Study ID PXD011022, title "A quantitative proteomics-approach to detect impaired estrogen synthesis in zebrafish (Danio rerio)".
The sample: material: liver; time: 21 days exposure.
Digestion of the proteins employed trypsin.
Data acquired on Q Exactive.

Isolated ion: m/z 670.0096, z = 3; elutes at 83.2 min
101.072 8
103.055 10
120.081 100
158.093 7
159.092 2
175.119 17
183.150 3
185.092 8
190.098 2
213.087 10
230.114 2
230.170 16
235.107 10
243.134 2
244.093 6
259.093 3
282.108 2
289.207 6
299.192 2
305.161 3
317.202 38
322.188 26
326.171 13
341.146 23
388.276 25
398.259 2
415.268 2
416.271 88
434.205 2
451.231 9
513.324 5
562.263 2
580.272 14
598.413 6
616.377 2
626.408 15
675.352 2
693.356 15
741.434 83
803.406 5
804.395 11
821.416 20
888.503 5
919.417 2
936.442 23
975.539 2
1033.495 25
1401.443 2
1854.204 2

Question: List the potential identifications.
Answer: {"[+229.1629]-SVPLDFSPDQIEEFR": "almost certain"}

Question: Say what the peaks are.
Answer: 175.12 -> y1; 322.19 -> y2; 451.23 -> y3; 580.27 -> y4; 693.36 -> y5; 821.42 -> y6; 936.44 -> y7; 1033.50 -> y8; 317.20 -> b1; 416.27 -> b2; 513.32 -> b3; 626.41 -> b4; 741.43 -> b5; 888.50 -> b6; 975.54 -> b7; 158.09 -> y1-NH3; 305.16 -> y2-NH3; 434.21 -> y3-NH3; 562.26 -> y4-H2O; 675.35 -> y5-H2O; 803.41 -> y6-H2O; 804.40 -> y6-NH3; 919.42 -> y7-NH3; 398.26 -> b2-H2O; 289.21 -> a1; 388.28 -> a2; 598.41 -> a4; 185.09 -> int SP; 213.09 -> int PD; 235.11 -> int FS; 243.13 -> int IE; 244.09 -> int DQ; 259.09 -> int EE; 326.17 -> int PLD; 341.15 -> int PDQ; 101.07 -> Imm-Q; 120.08 -> Imm-F; 230.17 -> intact tag

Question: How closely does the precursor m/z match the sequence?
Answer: Theory gives m/z 670.0123; the error is then -4.1 ppm.

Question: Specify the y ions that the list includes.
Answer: y1, y2, y3, y4, y5, y6, y7 and y8.

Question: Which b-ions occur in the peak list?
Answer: b1, b2, b3, b4, b5, b6 and b7.

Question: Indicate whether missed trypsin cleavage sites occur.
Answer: None present.